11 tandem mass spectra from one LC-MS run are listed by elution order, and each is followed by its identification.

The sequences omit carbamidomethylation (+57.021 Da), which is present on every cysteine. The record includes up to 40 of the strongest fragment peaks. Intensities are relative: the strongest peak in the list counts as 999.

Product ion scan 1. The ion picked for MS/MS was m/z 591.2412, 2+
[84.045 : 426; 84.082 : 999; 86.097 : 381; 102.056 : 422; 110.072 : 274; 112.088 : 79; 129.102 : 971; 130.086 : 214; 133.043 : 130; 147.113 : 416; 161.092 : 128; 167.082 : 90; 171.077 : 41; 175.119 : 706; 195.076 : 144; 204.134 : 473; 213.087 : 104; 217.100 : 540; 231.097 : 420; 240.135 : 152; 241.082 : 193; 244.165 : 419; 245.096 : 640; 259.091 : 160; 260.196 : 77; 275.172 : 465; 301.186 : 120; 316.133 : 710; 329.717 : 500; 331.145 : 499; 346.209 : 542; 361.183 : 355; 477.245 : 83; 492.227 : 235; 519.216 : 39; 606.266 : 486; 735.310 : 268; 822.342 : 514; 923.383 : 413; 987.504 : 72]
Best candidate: EETSENMGER
Match confidence: almost certain
Competing matches: -
Marked peaks:
84.045,E-H2O immonium
102.056,a1
112.088,R-NH3 immonium
175.119,y1
231.097,a2
241.082,b2-H2O
259.091,b2
361.183,y3
492.227,y4
606.266,y5
735.310,y6
822.342,y7
923.383,y8

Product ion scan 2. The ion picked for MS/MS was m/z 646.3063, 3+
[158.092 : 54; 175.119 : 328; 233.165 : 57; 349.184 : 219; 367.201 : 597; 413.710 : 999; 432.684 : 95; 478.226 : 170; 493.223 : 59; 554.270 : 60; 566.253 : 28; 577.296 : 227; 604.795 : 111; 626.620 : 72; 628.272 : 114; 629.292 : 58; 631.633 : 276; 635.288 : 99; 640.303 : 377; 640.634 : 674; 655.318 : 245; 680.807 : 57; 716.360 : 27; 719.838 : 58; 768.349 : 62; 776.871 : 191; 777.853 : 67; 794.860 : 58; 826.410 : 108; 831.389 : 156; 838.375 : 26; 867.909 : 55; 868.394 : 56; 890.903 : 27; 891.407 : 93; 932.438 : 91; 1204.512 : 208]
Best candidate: NNRNETTSATDRVESSR
Match confidence: almost certain
Competing matches: -
Marked peaks:
158.092,y1-NH3
175.119,y1
349.184,y3
367.201,y6(2+)
478.226,y4
554.270,y10(2+)
577.296,y5
604.795,y11(2+)
628.272,b5
640.303,precursor-H2O(3+)
640.634,precursor-NH3(3+)
655.318,y12(2+)
680.807,b12(2+)
716.360,y6-NH3
719.838,y13(2+)
768.349,y14-NH3(2+)
776.871,y14(2+)
794.860,b14(2+)
831.389,y7-NH3
838.375,b15(2+)
932.438,y8-NH3
1204.512,b11

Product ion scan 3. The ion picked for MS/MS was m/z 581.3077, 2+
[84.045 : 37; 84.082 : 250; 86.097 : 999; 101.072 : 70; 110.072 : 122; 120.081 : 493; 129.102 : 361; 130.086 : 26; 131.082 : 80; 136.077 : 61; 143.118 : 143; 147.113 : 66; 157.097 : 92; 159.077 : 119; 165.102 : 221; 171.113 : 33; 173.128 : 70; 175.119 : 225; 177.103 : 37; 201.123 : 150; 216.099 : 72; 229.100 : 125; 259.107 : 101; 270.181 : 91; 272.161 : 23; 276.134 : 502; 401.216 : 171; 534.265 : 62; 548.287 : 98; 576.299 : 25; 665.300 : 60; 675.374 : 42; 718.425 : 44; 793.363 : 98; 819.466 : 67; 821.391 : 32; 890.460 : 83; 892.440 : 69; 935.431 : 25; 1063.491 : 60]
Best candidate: GVIVQMSTGNR
Match confidence: highly likely
Competing matches: -
Marked peaks:
84.045,Q-NH3 immonium
86.097,L/I immonium
101.072,Q immonium
129.102,a2
157.097,b2
175.119,y1
270.181,b3
534.265,y5
665.300,y6
793.363,y7
892.440,y8

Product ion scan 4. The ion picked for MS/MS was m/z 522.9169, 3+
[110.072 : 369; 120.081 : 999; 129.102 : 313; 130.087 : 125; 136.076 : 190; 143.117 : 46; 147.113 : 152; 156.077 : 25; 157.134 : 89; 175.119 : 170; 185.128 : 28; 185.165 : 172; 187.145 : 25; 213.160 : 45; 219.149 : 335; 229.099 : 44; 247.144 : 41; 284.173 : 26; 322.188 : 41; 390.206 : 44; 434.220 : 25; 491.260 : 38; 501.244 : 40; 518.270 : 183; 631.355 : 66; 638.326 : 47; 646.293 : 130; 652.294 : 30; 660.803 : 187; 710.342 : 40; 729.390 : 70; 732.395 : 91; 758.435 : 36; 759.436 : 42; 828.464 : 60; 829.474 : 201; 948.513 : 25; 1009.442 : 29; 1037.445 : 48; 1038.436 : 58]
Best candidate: FVIDREECFSHK
Match confidence: almost certain
Competing matches: -
Marked peaks:
110.072,H immonium
120.081,F immonium
129.102,y1-H2O
130.087,y1-NH3
147.113,y1
185.165,internal VI-CO
213.160,internal VI
219.149,a2
247.144,b2
284.173,y2
501.244,y4-NH3
518.270,y4
631.355,b5
652.294,y10-NH3(2+)
660.803,y10(2+)
710.342,y11(2+)

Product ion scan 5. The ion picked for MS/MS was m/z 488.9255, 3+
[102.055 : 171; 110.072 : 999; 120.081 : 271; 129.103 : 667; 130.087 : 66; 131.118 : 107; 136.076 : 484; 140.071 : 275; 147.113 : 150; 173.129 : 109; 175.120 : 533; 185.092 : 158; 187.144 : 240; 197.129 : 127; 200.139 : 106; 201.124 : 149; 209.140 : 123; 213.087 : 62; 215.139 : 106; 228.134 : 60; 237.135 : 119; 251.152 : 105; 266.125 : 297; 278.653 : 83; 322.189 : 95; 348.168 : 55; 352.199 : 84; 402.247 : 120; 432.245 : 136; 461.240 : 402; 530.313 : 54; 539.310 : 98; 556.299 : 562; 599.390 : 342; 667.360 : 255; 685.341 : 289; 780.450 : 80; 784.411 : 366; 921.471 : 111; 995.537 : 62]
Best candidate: ETVTIHVEPHFR
Match confidence: almost certain
Competing matches: -
Marked peaks:
102.055,a1
110.072,H immonium
120.081,F immonium
173.129,internal TV-CO
175.120,y1
187.144,internal TI-CO
197.129,internal TI-H2O
201.124,internal TV
209.140,internal HV-CO
213.087,b2-H2O
215.139,internal TI
237.135,internal HV
251.152,internal IH
278.653,y4(2+)
322.189,y2
352.199,internal TIH
461.240,y7(2+)
556.299,y4
685.341,y5
784.411,y6
921.471,y7
Likely interfering peptide: IQNLNTLQHNLR, 3+, precursor 488.61. Ions: y3 402.247, y4 539.310, y6 780.450, y8 995.537

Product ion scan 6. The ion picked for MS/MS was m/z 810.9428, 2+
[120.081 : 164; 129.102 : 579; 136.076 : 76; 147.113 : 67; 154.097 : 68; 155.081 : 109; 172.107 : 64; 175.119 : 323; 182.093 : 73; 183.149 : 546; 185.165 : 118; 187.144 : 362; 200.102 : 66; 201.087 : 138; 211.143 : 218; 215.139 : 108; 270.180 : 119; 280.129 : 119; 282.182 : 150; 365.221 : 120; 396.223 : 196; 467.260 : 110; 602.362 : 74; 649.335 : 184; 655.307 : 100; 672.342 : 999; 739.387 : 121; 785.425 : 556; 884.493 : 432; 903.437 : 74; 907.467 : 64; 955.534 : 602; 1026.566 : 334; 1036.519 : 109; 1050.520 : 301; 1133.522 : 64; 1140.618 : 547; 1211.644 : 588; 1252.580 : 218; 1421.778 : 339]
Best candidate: QAPIANAAVLPQSQGR
Match confidence: almost certain
Competing matches: -
Marked peaks:
172.107,a2
175.119,y1
182.093,b2-H2O
183.149,internal PI-CO
200.102,b2
211.143,internal PI
280.129,b3-NH3
282.182,internal API
396.223,internal PIAN
467.260,internal PIANA
649.335,b7-NH3
655.307,y6-NH3
672.342,y6
785.425,y7
884.493,y8
955.534,y9
1026.566,y10
1140.618,y11
1211.644,y12
1421.778,y14

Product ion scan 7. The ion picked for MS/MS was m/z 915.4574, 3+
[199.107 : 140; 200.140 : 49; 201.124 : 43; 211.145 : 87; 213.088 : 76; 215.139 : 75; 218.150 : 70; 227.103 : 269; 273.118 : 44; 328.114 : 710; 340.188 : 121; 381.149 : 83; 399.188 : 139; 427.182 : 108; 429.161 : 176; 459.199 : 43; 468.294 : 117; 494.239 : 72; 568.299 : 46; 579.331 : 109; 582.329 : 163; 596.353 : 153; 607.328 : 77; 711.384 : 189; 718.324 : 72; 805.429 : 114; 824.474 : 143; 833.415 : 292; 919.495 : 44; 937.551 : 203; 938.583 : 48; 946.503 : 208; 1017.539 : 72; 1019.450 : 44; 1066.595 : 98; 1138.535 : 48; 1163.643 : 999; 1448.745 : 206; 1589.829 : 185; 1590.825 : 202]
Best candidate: ITGNWYGYVTPDDVPELLDQHIAK
Match confidence: highly likely
Competing matches: -
Marked peaks:
199.107,internal TP
200.140,y2-H2O
201.124,y2-NH3
213.088,internal PD
215.139,b2
218.150,y2
227.103,internal PE
273.118,internal TGN
328.114,internal PDD
340.188,internal PEL
427.182,internal PDDV
429.161,internal TPDD
459.199,internal TGNW
468.294,y4
494.239,internal LDQH
568.299,internal PELLD
579.331,y5-NH3
582.329,y10(2+)
596.353,y5
711.384,y6
718.324,b6-NH3
824.474,y7
937.551,y8
1066.595,y9
1138.535,b10-NH3
1163.643,y10
1589.829,y14
1590.825,y14 isotope

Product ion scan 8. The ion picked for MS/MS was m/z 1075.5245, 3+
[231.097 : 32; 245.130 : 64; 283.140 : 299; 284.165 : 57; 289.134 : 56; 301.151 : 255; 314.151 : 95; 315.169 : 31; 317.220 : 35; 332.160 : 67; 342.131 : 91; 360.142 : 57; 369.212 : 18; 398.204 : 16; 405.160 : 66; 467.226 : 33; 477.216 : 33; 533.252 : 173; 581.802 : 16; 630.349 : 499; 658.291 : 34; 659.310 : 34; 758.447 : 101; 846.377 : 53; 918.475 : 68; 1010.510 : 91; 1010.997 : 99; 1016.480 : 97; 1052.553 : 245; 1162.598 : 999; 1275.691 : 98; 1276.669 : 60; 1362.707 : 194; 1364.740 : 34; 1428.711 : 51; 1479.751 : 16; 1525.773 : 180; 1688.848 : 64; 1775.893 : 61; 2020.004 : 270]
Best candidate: VNSLTSIETEMPFSYYSLPFCKPSEGIK
Match confidence: highly likely
Competing matches: -
Marked peaks:
231.097,internal ET
245.130,internal PF
283.140,b3-H2O
289.134,internal CK
301.151,b3
314.151,internal PFS-H2O
315.169,internal NSL
317.220,y3
332.160,internal PFS
342.131,internal ETE-H2O
360.142,internal ETE
405.160,internal PFC
581.802,y10(2+)
630.349,y6
658.291,internal PFSYY
758.447,y7
918.475,y8
1010.510,y17(2+)
1162.598,y10
1275.691,y11
1362.707,y12
1525.773,y13
1688.848,y14
1775.893,y15
2020.004,y17

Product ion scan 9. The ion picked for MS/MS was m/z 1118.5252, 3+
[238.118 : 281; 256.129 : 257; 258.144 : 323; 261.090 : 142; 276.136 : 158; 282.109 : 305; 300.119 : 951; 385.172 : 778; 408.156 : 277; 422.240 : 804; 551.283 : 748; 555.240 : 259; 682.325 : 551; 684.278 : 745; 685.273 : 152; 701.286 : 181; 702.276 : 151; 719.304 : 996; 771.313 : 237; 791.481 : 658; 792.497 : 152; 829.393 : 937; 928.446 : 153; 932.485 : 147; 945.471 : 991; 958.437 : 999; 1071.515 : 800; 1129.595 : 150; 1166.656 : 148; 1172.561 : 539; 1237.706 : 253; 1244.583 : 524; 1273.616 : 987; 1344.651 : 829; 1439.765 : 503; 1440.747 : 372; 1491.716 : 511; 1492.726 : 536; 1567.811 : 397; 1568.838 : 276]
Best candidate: LIKNEESMPSDPSAESFFATTLEFMEFQK
Match confidence: highly likely
Competing matches: -
Marked peaks:
238.118,internal PSA-H2O
256.129,internal PSA
258.144,y2-NH3
261.090,internal ME
276.136,internal FQ
282.109,internal PSD-H2O
300.119,internal PSD
385.172,internal PSAE
408.156,internal EFM
422.240,y3
551.283,y4
555.240,internal PSDPSA
682.325,y5
829.393,y6
928.446,b8-NH3
945.471,b8
958.437,y7
1071.515,y8
1172.561,y9
1244.583,b11
1273.616,y10
1344.651,y11
1491.716,y12
1492.726,y12 isotope

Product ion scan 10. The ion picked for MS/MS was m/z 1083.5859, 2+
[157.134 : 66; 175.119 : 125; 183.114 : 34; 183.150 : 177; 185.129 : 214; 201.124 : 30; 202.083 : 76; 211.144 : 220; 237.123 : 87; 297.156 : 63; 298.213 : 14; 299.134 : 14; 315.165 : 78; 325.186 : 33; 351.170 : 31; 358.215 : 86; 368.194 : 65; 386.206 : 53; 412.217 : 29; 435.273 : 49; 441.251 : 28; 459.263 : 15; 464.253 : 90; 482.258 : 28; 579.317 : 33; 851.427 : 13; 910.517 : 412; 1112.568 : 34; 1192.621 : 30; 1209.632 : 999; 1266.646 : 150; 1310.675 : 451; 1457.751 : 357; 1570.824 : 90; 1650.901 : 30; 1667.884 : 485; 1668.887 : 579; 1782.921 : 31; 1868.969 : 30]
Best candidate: IAISNPLFTPSDFNTLFIR
Match confidence: almost certain
Competing matches: -
Marked peaks:
157.134,a2
175.119,y1
183.114,internal IS-H2O
183.150,internal PL-CO
185.129,b2
201.124,internal IS
202.083,internal SN
211.144,internal PL
297.156,internal ISN-H2O
298.213,b3
299.134,internal SNP
315.165,internal ISN
325.186,internal NPL
358.215,internal PLF
386.206,internal AISN
412.217,internal ISNP
435.273,y3
459.263,internal PLFT
482.258,b5-NH3
579.317,b6-NH3
910.517,y7
1112.568,y9
1209.632,y10
1310.675,y11
1457.751,y12
1570.824,y13
1667.884,y14
1668.887,y14 isotope
1868.969,y16

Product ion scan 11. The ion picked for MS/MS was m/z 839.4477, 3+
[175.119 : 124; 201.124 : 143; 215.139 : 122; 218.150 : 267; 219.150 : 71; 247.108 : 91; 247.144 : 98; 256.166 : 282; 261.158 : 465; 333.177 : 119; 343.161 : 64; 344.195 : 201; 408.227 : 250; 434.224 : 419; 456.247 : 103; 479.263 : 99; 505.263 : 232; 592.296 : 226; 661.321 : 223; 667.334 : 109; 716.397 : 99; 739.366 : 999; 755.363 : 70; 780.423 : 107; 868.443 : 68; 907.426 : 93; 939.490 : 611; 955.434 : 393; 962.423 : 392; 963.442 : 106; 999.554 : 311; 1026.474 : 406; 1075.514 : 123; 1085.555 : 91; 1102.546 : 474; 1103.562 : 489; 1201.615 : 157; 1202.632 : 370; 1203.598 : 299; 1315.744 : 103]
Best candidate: GSGLGAEIIGTFVLVYTVFSATDAK
Match confidence: highly likely
Competing matches: -
Marked peaks:
201.124,y2-NH3
218.150,y2
219.150,internal FV-CO
247.144,internal FV
333.177,y3
434.224,y4
505.263,y5
592.296,y6
667.334,b8-H2O
739.366,y7
780.423,b9-H2O
939.490,y9
1085.555,b12-H2O
1102.546,y10
1103.562,b12
1201.615,y11
1202.632,b13
1315.744,b14

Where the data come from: Origin (species): Arabidopsis thaliana. Conditions of this sample: strain: Col-0; material: roots; treatment: naphthyl acetic acid; dose: 5 µM; time: 3 days after treatment (17 days growth); medium: 0.3x Murashige and Skoog, 1% sucrose, liquid; extract: anti-GFP co-immunoprecipitation of crosslinked microsomes. Proteins were digested with trypsin. Mass spectrometer used: Q Exactive.